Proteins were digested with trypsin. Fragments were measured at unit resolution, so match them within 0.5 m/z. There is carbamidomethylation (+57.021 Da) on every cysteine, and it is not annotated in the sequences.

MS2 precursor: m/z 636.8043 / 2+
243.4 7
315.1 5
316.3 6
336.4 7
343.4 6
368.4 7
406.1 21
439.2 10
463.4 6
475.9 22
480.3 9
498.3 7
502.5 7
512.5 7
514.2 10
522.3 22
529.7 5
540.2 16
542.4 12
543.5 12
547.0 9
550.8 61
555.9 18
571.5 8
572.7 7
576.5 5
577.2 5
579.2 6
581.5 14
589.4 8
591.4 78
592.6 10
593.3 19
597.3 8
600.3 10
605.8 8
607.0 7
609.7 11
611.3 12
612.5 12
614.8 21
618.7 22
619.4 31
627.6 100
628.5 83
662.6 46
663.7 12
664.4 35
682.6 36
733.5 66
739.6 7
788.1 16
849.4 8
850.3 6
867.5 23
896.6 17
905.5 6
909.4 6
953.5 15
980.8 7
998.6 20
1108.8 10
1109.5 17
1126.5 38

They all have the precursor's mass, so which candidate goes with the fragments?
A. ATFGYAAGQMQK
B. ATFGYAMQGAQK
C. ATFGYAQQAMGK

Final answer: A, ATFGYAAGQMQK. Matched b and y ion counts: 14 for A, 9 for B and 11 for C.

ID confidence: high, 99%
Annotation: 406.1 y3, 512.5 a5, 522.3 b5-H2O, 540.2 b5, 550.8 y10 2+, 591.4 y5, 593.3 b6-H2O, 611.3 b6, 627.6 parent-H2O 2+, 662.6 y6, 663.7 y6 M+1, 664.4 b7-H2O, 682.6 b7, 733.5 y7, 739.6 b8, 849.4 b9-H2O, 867.5 b9, 896.6 y8, 953.5 y9, 998.6 b10, 1109.5 b11-NH3, 1126.5 b11